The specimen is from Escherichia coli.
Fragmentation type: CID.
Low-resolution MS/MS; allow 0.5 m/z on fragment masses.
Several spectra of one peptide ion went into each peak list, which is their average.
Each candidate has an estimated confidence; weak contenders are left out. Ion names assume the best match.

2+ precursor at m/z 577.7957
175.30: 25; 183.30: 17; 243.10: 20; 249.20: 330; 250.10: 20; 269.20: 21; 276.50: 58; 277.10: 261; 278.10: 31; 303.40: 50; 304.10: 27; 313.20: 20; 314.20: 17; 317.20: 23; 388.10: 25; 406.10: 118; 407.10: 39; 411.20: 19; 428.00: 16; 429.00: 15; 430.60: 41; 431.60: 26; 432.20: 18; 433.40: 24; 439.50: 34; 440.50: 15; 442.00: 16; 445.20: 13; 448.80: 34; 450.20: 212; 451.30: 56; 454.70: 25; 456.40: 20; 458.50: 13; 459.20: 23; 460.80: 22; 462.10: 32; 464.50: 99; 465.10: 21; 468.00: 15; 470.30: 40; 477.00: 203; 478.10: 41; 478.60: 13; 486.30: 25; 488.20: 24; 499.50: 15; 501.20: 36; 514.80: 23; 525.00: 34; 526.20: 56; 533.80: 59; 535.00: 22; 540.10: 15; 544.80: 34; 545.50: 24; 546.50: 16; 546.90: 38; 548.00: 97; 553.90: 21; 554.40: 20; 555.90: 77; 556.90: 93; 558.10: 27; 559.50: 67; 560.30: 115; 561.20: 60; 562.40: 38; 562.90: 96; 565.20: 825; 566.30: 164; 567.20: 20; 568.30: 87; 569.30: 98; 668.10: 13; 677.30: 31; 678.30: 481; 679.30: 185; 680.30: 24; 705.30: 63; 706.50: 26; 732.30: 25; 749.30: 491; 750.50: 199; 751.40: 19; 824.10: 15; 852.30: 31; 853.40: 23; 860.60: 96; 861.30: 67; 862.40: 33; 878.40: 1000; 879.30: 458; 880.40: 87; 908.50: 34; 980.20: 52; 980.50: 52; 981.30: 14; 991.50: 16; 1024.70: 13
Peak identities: 450.20 (y3), 565.20 (y4), 678.30 (y5), 749.30 (y6), 878.40 (y7), 277.10 (b2), 406.10 (b3), 705.30 (b6), 852.30 (b7), 980.50 (b8), 732.30 (y6-NH3), 388.10 (b3-H2O), 459.20 (b4-H2O), 249.20 (a2), 677.30 (a6), 407.10 (b3 isotope), 451.30 (y3 isotope), 566.30 (y4 isotope), 679.30 (y5 isotope), 879.30 (y7 isotope)
Assignment: YLEALDFQR, firm
Molecular formula: C53H79N13O16 | Cleavages seen: 7 of 8 | Source protein: Hydrogenase-1 large chain (hyaB, P0ACD8)